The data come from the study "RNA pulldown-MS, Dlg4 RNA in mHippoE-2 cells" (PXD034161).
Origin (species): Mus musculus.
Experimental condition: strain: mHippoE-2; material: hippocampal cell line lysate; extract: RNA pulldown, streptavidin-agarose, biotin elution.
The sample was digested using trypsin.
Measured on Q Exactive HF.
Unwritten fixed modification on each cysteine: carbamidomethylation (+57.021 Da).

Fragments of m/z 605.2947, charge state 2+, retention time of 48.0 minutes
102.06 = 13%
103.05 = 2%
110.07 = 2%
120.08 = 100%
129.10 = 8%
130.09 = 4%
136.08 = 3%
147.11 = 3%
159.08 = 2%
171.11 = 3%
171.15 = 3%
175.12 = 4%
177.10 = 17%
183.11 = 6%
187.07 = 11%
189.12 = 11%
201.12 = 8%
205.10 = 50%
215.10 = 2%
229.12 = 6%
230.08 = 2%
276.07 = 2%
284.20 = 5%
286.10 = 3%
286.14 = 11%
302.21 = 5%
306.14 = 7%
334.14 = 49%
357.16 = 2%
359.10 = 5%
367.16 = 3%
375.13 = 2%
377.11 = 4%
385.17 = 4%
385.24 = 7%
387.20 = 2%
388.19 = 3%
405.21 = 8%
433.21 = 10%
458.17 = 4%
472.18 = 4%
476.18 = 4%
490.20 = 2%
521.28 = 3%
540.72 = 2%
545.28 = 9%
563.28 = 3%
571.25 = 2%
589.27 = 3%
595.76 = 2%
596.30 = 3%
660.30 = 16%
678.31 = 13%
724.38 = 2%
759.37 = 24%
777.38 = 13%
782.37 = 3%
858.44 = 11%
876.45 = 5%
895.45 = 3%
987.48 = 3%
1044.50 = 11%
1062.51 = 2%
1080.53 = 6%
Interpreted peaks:
* 175.12 = y1
* 433.21 = y3
* 876.45 = y7
* 1062.51 = y9
* 205.10 = b2
* 334.14 = b3
* 777.38 = b7
* 858.44 = y7-H2O
* 987.48 = y8-H2O
* 1044.50 = y9-H2O
* 490.20 = b5-H2O
* 759.37 = b7-H2O
* 177.10 = a2
* 306.14 = a3
* 159.08 = internal-GE-CO
* 183.11 = internal-SL-H2O
* 187.07 = internal-GE
* 201.12 = internal-SL
* 102.06 = imm. E
* 120.08 = imm. F
Putative peptide: FGESSLREER, probability 0.90
Modified residues: none; Chemical formula: C50H80N16O19; Theoretical neutral mass: 1208.5786 Da; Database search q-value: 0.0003; Protein's organism: Mus musculus; Residues whose order the peaks leave open: S4-R7